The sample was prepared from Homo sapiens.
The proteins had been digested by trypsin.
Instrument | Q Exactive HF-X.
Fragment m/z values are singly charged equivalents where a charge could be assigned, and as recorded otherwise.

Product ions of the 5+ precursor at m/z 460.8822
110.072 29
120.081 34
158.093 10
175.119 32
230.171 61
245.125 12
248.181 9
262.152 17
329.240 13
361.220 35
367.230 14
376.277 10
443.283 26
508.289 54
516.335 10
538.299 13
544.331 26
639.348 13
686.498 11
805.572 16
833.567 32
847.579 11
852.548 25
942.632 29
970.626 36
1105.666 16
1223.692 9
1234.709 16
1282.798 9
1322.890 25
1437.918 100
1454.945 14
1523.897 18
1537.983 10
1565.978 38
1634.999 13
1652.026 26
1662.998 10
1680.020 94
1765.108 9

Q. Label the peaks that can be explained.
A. 110.072: imm(H), 120.081: imm(F), 158.093: y1-NH3, 175.119: y1, 230.171: whole tag, 245.125: y2-NH3, 262.152: y2, 361.220: y3, 367.230: b1, 508.289: y4, 852.548: b3, 1322.890: b5, 1437.918: b6, 1537.983: a7, 1565.978: b7, 1652.026: a8, 1662.998: b8-NH3, 1680.020: b8

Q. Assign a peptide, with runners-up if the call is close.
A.
  [+229.1629]-HQK[+229.1629]LK[+229.1629]DQNIFVSR - almost certain

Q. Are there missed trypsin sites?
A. 2 skipped, after K3 and K5.

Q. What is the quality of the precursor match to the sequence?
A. The deviation from the calculated m/z of 460.8819 is +0.6 ppm.